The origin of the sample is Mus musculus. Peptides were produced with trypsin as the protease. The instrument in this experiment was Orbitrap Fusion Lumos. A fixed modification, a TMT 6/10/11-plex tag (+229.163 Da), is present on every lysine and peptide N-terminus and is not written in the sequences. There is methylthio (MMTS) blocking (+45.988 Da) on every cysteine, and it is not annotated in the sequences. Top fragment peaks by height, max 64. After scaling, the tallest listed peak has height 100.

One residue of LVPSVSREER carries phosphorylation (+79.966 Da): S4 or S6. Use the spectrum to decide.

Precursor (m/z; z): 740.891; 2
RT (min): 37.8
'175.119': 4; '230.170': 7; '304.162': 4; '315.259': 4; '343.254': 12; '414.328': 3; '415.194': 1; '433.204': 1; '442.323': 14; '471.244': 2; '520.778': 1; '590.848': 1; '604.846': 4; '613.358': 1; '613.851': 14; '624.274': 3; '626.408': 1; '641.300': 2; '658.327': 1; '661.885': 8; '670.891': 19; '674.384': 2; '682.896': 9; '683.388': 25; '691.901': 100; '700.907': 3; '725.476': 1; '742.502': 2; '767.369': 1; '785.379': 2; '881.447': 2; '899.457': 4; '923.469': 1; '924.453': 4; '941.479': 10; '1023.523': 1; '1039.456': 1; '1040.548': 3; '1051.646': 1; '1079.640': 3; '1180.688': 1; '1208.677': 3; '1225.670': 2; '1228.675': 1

The evidence from b_4 at 626.408 and b_5 at 725.476 fits S6 and not S4. Answer: S6 (LVPSVS(ph)REER).

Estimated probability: 0.99
Assigned peaks: parent-H3PO4++ at 691.90 | b_2 at 442.32 | b_1 at 343.25 | y_8-H3PO4 at 941.48 | tag ion at 230.17 | y_1 at 175.12 | y_2 at 304.16 | a_1 at 315.26 | b_9-H3PO4++ at 604.85 | y_9-H3PO4 at 1040.55 | a_2 at 414.33 | b_9-H3PO4 at 1208.68 | b_8-H3PO4 at 1079.64 | y_8-H3PO4++ at 471.24 | y_8 at 1039.46 | b_5 at 725.48 | y_3-H2O at 415.19 | y_9-H3PO4++ at 520.78 | y_3 at 433.20 | b_4 at 626.41 | y_5-H3PO4 at 658.33